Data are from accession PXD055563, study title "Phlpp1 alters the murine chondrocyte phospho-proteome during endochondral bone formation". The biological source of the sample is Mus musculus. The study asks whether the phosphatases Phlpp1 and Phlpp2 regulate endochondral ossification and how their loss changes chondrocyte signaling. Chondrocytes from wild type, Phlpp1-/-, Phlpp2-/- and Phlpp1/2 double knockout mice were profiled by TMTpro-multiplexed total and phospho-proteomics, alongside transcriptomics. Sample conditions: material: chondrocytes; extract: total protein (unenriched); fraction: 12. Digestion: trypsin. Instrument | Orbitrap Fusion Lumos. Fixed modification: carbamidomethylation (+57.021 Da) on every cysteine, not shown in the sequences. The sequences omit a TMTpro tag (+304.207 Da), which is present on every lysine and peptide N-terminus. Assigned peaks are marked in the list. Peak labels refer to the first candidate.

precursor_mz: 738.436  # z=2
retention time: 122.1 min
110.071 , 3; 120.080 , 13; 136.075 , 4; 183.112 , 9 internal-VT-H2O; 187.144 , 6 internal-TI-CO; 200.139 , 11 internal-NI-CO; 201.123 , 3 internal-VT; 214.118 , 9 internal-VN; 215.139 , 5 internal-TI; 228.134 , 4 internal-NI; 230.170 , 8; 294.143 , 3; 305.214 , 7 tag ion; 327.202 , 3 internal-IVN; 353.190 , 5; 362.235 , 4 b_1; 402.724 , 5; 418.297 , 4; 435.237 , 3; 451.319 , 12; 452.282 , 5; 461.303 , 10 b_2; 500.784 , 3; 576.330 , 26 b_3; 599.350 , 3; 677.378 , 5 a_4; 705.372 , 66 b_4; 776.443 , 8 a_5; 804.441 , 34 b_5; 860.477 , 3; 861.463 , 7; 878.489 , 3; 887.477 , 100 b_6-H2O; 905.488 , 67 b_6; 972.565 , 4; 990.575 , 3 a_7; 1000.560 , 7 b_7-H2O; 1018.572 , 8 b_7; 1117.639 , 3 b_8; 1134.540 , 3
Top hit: GVDEVTIVNIL
P(correct): 99%
Elemental formula: C60[13C]7H115N13[15N]2O21
Explained intensity: 81%
Backbone bonds with an ion: 8 of 10
Taxon: Mus musculus
Precursor neutral mass: 1474.857 Da